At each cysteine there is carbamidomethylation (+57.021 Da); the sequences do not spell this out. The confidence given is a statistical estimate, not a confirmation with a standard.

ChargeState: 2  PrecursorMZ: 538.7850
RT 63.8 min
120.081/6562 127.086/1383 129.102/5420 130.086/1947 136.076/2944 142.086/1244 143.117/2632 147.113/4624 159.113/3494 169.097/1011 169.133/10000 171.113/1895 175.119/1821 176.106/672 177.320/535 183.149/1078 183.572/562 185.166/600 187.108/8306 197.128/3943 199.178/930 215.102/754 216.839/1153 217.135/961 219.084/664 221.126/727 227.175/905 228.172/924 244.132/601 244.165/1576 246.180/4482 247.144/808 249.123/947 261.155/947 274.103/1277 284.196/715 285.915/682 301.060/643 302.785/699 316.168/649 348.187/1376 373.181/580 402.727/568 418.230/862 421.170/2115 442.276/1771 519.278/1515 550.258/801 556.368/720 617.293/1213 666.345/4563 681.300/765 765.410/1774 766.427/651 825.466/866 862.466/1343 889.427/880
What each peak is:
147.11  y1
246.18  y2
418.23  y4
519.28  y5
666.35  y6
765.41  y7
862.47  y8
215.10  b2
129.10  y1-H2O
130.09  y1-NH3
228.17  y2-H2O
187.11  a2
274.10  int. TGD
421.17  int. FTGD
617.29  int. PVFTGD
120.08  Imm-F
Ranked matches:
- DVPVFTGDVK, 99%
Mods: none
Calculated mass: 1075.5550 Da
Matched intensity: 46%
Cleavages seen: 7 of 9
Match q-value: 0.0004
Stretches of unproven order: D1-V2, G7-D8

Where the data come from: Species in the dataset: Candida albicans and Proteus mirabilis HI4320. Sample conditions: strain: HI4320; medium: KBM cell culture medium; treatment: none (unconditioned medium); time: 5 h. The digest was prepared with trypsin. Acquired on Q Exactive HF.